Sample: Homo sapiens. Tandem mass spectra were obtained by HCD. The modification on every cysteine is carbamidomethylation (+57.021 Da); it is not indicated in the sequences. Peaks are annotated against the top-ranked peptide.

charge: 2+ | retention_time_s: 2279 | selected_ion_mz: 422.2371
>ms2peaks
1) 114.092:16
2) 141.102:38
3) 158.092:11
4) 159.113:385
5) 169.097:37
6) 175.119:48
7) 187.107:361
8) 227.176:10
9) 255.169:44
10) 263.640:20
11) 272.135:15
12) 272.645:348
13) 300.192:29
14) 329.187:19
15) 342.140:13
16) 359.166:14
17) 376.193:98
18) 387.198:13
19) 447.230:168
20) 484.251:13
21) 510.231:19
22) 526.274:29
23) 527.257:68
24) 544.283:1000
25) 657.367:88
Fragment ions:
y5 544.283
a2 159.113
b2 187.107
y5^2 272.645
y4 447.230
y3 376.193
y6 657.367
y5-17 527.257
y1 175.119
b2-18 169.097
y5-18 526.274
b3 300.192
y5-18^2 263.640
y6^2 329.187
y2-17 272.135
y3-17 359.166
y1-17 158.092
Possible peptides:
* SVIPASNR | confident
PTMs: none
Elemental formula: C35H62N12O12
Theoretical neutral mass: 842.4610 Da
Explained intensity: 94%
Protein: Uridine phosphorylase 2 (UPP2, O95045)
Protein positions: 3-10
Taxon: Homo sapiens
Measured neutral mass: 842.460 Da
Order taken from the database: S1-V2, S6-N7